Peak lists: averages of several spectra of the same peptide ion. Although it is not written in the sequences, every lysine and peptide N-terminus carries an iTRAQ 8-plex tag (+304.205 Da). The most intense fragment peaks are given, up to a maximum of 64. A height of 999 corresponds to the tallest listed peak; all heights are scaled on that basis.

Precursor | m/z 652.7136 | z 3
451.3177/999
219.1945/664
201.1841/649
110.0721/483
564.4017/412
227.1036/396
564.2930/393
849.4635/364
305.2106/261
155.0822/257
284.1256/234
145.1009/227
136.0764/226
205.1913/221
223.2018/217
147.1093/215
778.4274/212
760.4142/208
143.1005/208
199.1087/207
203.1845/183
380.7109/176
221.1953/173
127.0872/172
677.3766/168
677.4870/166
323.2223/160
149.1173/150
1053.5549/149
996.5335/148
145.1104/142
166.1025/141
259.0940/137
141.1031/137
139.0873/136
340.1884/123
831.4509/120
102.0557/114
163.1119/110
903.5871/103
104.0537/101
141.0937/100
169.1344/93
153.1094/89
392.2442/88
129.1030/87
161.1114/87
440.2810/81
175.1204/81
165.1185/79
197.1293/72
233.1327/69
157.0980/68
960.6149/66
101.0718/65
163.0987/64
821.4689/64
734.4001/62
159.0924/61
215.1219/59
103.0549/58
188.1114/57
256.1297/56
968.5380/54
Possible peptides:
1) SGDLTAFGPELLK: near certain, 99%
Mods: only the fixed ones; Chemical formula: C75[13C]14H146N20[15N]2O26; Theoretical neutral mass: 1955.1189 Da; Backbone bonds with an ion: 10 of 12; Residues whose order the peaks leave open: G2-D3, P9-E10
Interpreted peaks: 102.0557 imm E | 284.1256 int(GPE) | 305.2106 cleaved tag | 340.1884 int(PEL) | 392.2442 b1 | 451.3177 y1 | 564.2930 b3 | 564.4017 y2 | 677.3766 b4 | 677.4870 y3 | 760.4142 b5-H2O | 778.4274 b5 | 821.4689 a6 | 831.4509 b6-H2O | 849.4635 b6 | 903.5871 y5 | 960.6149 y6 | 968.5380 a7 | 996.5335 b7 | 1053.5549 b8

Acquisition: The sample comes from Escherichia coli. The data were collected using HCD fragmentation.